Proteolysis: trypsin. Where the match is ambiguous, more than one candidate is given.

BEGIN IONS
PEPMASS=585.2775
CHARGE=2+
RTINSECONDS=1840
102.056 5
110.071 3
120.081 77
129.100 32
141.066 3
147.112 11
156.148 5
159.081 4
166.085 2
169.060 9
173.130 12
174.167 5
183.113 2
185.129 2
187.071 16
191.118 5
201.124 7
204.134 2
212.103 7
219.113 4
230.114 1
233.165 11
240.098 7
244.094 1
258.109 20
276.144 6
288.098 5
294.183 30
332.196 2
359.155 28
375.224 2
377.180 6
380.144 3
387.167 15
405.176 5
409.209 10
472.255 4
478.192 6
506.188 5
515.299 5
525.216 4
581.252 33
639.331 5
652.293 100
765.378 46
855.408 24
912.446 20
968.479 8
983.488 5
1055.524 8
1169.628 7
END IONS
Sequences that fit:
  EGAFIAGDDFK (99%)
PTMs: none
Backbone bonds with an ion: 8 of 10
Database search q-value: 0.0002
Neutral mass: 1168.540 Da
Ion assignments:
ion	m/z
a1	102.056
imm(F)	120.081
y1	147.112
b2-H2O	169.060
internal IA	185.129
b2	187.071
internal AF-CO	191.118
internal AF	219.113
a3	230.114
b3-H2O	240.098
internal AGD	244.094
b3	258.109
y2	294.183
internal AFI	332.196
a4	377.180
b4-H2O	387.167
b4	405.176
y3	409.209
y5	581.252
y6	652.293
y7	765.378
y8	912.446
y9	983.488
Likely also present: LSISETYDLK, 2+, precursor 584.81. Ions: b2 201.124, y3 375.224, y5 639.331, y7 855.408, y9 1055.524